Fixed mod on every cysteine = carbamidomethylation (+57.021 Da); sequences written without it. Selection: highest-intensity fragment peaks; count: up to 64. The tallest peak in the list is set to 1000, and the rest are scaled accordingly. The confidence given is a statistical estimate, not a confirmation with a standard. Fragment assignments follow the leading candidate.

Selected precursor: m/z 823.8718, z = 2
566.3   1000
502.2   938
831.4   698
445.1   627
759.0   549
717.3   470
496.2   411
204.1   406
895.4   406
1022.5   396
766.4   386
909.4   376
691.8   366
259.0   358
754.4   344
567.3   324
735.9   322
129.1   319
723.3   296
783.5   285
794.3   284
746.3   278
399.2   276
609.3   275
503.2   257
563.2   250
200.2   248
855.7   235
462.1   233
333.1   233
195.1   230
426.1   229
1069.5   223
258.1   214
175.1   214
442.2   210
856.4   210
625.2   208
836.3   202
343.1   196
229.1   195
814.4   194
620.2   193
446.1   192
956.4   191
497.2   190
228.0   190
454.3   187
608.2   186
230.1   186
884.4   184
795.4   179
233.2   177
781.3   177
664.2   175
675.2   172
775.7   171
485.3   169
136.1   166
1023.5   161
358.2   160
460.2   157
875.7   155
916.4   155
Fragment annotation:
| m/z | ion |
|---|---|
| 204.1 | y2 +GK |
| 333.1 | y3 +E |
| 496.2 | y4 +Y |
| 609.3 | y5 +L |
| 723.3 | y6 +N |
| 794.3 | y7 +A |
| 909.4 | y8 +D |
| 1022.5 | y9 +L |
| 462.1 | b4 |
| 625.2 | b5 +Y |
| 129.1 | y1-18 |
| 258.1 | b2-18 |
| 259.0 | b2-17 |
| 445.1 | b4-17 |
| 608.2 | b5-17 |
| 836.3 | b7-17 |
| 136.1 | immonium Y |
| 446.1 | b4-17 M+1 |
| 795.4 | y7 M+1 |
| 1023.5 | y9 M+1 |
Possible sequences:
* QM(ox)ADYLDANLYEGK, 99%
Modified residues: oxidation on M2
Elemental formula: C71H107N17O26S
Precursor mass error: -0.2 ppm
Explained intensity: 31%
Cleavages seen: 9 of 13
Protein's organism: Trichodesmium erythraeum
Neutral mass: 1645.729 Da

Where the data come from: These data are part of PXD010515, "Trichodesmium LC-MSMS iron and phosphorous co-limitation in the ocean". The biological material was derived from Trichodesmium erythraeum IMS101. Experimental condition: strain: IMS101. The peptides come from proteins digested with trypsin. Run on Orbitrap Fusion. Fragment masses are of low resolution, good to about 0.5 m/z.